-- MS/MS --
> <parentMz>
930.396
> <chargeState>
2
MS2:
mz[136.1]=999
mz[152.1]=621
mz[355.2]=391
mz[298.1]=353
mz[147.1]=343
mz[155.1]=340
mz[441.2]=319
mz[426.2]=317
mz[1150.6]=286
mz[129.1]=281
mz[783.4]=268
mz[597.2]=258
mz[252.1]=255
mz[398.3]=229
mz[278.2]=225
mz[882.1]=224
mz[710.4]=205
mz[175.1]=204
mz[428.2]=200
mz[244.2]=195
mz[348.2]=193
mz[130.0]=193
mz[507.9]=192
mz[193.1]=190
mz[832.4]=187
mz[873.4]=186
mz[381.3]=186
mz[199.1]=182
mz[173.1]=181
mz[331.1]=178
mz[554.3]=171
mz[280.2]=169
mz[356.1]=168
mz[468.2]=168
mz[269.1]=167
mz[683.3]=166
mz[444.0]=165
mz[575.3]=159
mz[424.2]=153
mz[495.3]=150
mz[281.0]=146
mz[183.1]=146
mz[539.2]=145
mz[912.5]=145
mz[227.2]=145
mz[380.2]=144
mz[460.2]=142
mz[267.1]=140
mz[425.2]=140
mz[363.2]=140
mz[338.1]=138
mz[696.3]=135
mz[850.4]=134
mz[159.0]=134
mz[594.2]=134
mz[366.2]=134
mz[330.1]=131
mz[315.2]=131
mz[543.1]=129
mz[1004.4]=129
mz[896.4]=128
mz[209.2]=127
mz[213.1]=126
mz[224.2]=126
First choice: S(ph)LDGASVSENHEIYMK, probability 90%; SLDGAS(ph)VSENHEIYMK, probability 5%
Localization is not certain.
Elemental formula: C75H119N20O31PS | Share of listed intensity explained: 33% | Bonds covered: 6 of 15 | Protein: Band 4.1-like protein 3 (Epb41l3, Q9WV92) | Residues: 451-466 | Neutral mass: 1858.777 Da
Interpreted peaks under the best match: y1-H2O at 129.1, Imm-Y at 136.1, y1 at 147.1, b2-H3PO4 at 183.1, y2 at 278.2, b3-H3PO4 at 298.1, b4-H3PO4 at 355.2, y3-NH3 at 424.2, b5-H3PO4 at 426.2, y3 at 441.2, y4 at 554.3, y5 at 683.3, b7 or b13++ at 710.4, y9 at 1150.6

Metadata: The sample analysed here came from Mus musculus. Acquisition instrument: Orbitrap Fusion Lumos. Fragment tolerance: 0.5 m/z.